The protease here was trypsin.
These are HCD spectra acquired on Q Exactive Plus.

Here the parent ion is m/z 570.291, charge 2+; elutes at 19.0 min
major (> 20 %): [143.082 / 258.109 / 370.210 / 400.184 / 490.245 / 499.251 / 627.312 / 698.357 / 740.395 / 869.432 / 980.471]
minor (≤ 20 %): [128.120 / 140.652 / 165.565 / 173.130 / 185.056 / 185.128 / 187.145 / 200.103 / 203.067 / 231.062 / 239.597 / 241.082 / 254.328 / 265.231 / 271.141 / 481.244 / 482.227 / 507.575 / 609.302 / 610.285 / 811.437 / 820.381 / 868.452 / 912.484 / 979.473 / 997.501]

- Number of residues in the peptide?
  Its length is 10 residues.

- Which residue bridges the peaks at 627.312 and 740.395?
  The spacing comes out at 113.083. That corresponds to leucine or isoleucine (L/I), residue mass 113.084.

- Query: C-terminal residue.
  Arginine, written R.

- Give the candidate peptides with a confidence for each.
  AAQELQEGQR(+10) 99%

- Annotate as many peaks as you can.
  b2 at 143.08, y1 at 185.13, int. AQ at 200.10, int. QE at 258.11, b3 at 271.14, y3 at 370.21, b4 at 400.18, y4-H2O at 481.24, y4-NH3 at 482.23, y8-H2O^2 at 490.25, y4 at 499.25, y5-H2O at 609.30, y5-NH3 at 610.29, y5 at 627.31, y6 at 740.40, y7 at 869.43, y8-NH3 at 980.47, y8 at 997.50

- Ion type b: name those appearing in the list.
  b2, b3 and b4.

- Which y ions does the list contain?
  y1, y3, y4, y5, y6, y7 and y8.

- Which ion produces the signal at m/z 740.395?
  m/z 740.395 corresponds to y6, i.e. the last 6 residues (LQEGQR), charge 1+.